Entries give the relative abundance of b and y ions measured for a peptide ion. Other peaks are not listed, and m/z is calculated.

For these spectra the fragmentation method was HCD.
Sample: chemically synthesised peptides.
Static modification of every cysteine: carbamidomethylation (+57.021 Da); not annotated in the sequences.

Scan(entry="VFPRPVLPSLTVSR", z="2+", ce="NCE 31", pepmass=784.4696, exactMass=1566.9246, mass_to_charge=np.array([175.119,247.144,344.197,500.298,534.824,604.364,661.401,662.383,734.935,759.436,809.503,872.520,971.588,993.588,1068.641,1106.672,1207.720,1306.788,1393.820]), height=np.array([30.0,11.0,4.0,33.0,8.0,12.0,45.0,4.0,9.0,27.0,19.0,14.0,4.0,4.0,100.0,10.0,13.0,5.0,13.0]), annotation=["y1+","b2+","b3+","b4+","y10++","b11++","y12++","y6+","y13++","y7+","b7+","y8+","y9+","b9+","y10+","b10+","b11+","b12+","b13+"])

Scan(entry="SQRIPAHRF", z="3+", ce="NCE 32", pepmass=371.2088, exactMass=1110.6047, mass_to_charge=np.array([166.086,186.603,216.098,230.127,243.145,291.672,314.172,322.187,372.199,448.764,459.246,485.283,512.794,530.283,627.336,653.373,740.420]), height=np.array([2.0,21.0,10.0,17.0,6.0,5.0,16.0,18.0,100.0,18.0,73.0,43.0,24.0,70.0,87.0,7.0,5.0]), annotation=["y1+","b3++","b2+","y3++","b4++","b5++","y5++","y2+","b3+","y7++","y3+","b4+","y8++","y4+","y5+","b6+","y6+"])

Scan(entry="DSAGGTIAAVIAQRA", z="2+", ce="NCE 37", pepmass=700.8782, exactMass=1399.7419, mass_to_charge=np.array([203.066,246.156,274.103,331.125,374.215,388.146,445.252,489.194,558.336,602.278,657.404,673.315,728.441,744.352,799.478,912.562,1013.610,1070.632,1127.653,1198.690]), height=np.array([14.0,9.0,6.0,9.0,13.0,5.0,34.0,7.0,39.0,2.0,37.0,1.0,64.0,1.0,100.0,38.0,14.0,15.0,21.0,3.0]), annotation=["b2+","y2+","b3+","b4+","y3+","b5+","y4+","b6+","y5+","b7+","y6+","b8+","y7+","b9+","y8+","y9+","y10+","y11+","y12+","y13+"])

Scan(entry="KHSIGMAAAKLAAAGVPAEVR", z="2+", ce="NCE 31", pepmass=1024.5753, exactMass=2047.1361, mass_to_charge=np.array([175.119,266.161,274.187,353.193,466.277,523.299,571.320,654.339,670.388,725.376,727.410,796.413,798.447,848.482,867.451,869.484,891.998,940.521,960.528,995.545,1053.605,1108.630,1179.667,1181.700,1250.704,1252.737,1321.741,1323.774,1394.811,1477.831,1525.852,1582.873,1695.957,1782.990]), height=np.array([49.0,55.0,53.0,14.0,28.0,15.0,98.0,25.0,7.0,34.0,44.0,40.0,36.0,9.0,41.0,57.0,70.0,86.0,100.0,29.0,80.0,20.0,16.0,62.0,17.0,58.0,16.0,62.0,49.0,22.0,18.0,55.0,9.0,21.0]), annotation=["y1+","b2+","y2+","b3+","b4+","b5+","y5+","b6+","y6+","b7+","y7+","b8+","y8+","y18++","b9+","y9+","y19++","y10+","y20++","b10+","y11+","b11+","b12+","y12+","b13+","y13+","b14+","y14+","y15+","b16+","y16+","y17+","y18+","y19+"])

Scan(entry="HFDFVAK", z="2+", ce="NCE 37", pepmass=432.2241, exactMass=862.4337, mass_to_charge=np.array([147.113,218.150,285.135,317.218,400.162,464.287,547.230,579.314,646.298,717.336,726.382]), height=np.array([79.0,69.0,98.0,11.0,100.0,7.0,78.0,5.0,10.0,1.0,4.0]), annotation=["y1+","y2+","b2+","y3+","b3+","y4+","b4+","y5+","b5+","b6+","y6+"])

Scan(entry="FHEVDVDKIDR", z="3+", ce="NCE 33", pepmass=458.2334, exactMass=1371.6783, mass_to_charge=np.array([175.119,266.166,285.135,290.146,314.640,323.680,373.214,403.230,414.177,430.727,480.261,513.246,531.325,544.783,613.312,628.273,646.352,727.341,745.420,842.368,860.447,959.516]), height=np.array([45.6,23.3,100.0,33.3,5.6,25.6,41.1,94.5,32.2,23.3,17.8,10.0,56.6,32.2,23.3,37.8,57.8,4.4,13.3,4.4,28.9,6.7]), annotation=["y1+","y4++","b2+","y2+","b5++","y5++","y6++","y3+","b3+","y7++","y8++","b4+","y4+","y9++","y10++","b5+","y5+","b6+","y6+","b7+","y7+","y8+"])